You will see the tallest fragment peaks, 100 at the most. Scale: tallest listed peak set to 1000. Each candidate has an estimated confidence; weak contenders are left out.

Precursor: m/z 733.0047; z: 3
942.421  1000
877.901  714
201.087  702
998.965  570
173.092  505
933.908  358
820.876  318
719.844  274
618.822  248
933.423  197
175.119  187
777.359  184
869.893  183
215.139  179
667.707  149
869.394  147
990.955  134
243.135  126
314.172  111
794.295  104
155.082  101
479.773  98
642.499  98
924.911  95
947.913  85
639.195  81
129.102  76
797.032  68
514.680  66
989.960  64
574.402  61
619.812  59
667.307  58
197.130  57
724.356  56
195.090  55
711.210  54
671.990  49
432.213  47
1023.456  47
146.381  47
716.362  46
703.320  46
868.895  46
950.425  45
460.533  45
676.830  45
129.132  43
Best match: AEIENSDSDYDREKLQER
Confidence in the match: 99%
Calculated monoisotopic mass: 2195.9931 Da | Matched intensity: 77% | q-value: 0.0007 | Precursor neutral mass: 2195.992 Da | Residues the ladder does not order: A1-E2, S8-D9, Y10-D11, R12-L15, Q16-E17
Explained peaks:
175.119: y1
432.213: y3
479.773: y7²⁺
618.822: y9²⁺
719.844: y11²⁺
777.359: y12²⁺
820.876: y13²⁺
877.901: y14²⁺
942.421: y15²⁺
998.965: y16²⁺
201.087: b2
314.172: b3
868.895: y14-H2O²⁺
869.394: y14-NH3²⁺
933.423: y15-H2O²⁺
933.908: y15-NH3²⁺
989.960: y16-H2O²⁺
173.092: a2
215.139: int EI-CO
243.135: int EI
869.893: y14-NH3²⁺ iso1

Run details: Sample conditions: material: tomb wall material. The proteins had been digested by trypsin. Which instrument? Orbitrap Exploris 480.